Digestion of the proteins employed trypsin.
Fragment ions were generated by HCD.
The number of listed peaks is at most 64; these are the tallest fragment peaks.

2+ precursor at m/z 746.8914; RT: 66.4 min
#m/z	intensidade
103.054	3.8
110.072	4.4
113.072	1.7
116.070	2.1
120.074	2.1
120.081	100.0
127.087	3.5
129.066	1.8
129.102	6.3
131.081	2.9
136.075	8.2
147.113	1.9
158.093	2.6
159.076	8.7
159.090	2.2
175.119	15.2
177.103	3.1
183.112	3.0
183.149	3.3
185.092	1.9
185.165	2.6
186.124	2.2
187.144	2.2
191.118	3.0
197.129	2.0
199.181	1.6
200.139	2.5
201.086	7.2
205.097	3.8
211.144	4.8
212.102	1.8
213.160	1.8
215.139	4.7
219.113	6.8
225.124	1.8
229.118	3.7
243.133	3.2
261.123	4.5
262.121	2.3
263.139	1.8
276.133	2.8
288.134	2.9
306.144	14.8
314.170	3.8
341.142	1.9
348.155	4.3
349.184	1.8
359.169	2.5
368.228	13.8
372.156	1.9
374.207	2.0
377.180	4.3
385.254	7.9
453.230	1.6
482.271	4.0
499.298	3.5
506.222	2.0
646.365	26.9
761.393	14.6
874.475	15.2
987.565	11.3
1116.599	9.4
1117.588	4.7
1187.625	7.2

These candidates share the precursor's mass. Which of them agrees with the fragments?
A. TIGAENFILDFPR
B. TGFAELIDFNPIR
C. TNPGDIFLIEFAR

B
Matched b and y ions: 2 for A, 13 for B and 1 for C.

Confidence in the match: 99%
Peak labels: 120.081 -> imm F, 131.081 -> a(2)+, 158.093 -> y(1)-NH3+, 159.076 -> b(2)+, 175.119 -> y(1)+, 177.103 -> internal GF-CO, 183.149 -> internal PI-CO, 191.118 -> internal FA-CO, 201.086 -> internal AE, 205.097 -> internal GF, 211.144 -> internal PI, 212.102 -> internal NP, 215.139 -> internal EL-CO, 219.113 -> internal FA, 225.124 -> internal EL-H2O, 229.118 -> internal ID, 243.133 -> internal EL, 276.133 -> internal GFA, 288.134 -> b(3)-H2O+, 306.144 -> b(3)+, 314.170 -> internal AEL, 348.155 -> internal FAE, 349.184 -> a(4)+, 359.169 -> b(4)-H2O+, 368.228 -> y(3)-NH3+, 377.180 -> b(4)+, 385.254 -> y(3)+, 482.271 -> y(4)-NH3+, 499.298 -> y(4)+, 506.222 -> b(5)+, 646.365 -> y(5)+, 761.393 -> y(6)+, 874.475 -> y(7)+, 987.565 -> y(8)+, 1116.599 -> y(9)+, 1187.625 -> y(10)+